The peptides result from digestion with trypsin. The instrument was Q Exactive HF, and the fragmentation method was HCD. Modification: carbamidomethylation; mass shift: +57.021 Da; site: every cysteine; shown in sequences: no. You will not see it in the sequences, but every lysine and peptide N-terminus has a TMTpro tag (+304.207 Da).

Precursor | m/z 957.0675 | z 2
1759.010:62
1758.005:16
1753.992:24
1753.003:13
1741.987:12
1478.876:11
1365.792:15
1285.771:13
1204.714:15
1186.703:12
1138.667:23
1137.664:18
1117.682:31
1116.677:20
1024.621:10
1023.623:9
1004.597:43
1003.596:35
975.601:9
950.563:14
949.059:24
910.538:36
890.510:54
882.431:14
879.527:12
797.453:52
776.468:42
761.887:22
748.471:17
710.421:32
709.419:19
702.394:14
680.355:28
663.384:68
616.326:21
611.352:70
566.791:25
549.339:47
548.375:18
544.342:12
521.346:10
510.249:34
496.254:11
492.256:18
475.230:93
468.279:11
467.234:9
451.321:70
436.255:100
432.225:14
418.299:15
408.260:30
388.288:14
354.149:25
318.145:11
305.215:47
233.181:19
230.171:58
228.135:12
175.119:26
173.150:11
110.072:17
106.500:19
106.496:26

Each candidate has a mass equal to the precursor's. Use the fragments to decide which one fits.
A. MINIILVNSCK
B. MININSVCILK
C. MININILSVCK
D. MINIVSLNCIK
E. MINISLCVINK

C - MININILSVCK. The b and y ions that match come to 7 for A, 8 for B, 14 for C, 6 for D and 6 for E.

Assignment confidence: 0.99
Peak labels: IN internal (228.135), tag ion (305.215), a1 (408.260), b1 (436.255), y1 (451.321), a2 (521.346), b2 (549.339), y2 (611.352), b3 (663.384), y3 (710.421), a4 (748.471), b4 (776.468), y4 (797.453), b5 (890.510), y5 (910.538), a6 (975.601), b6 (1003.596), b6 isotope (1004.597), y6 (1023.623), y6 isotope (1024.621), b7 (1116.677), y7 (1137.664), y7 isotope (1138.667)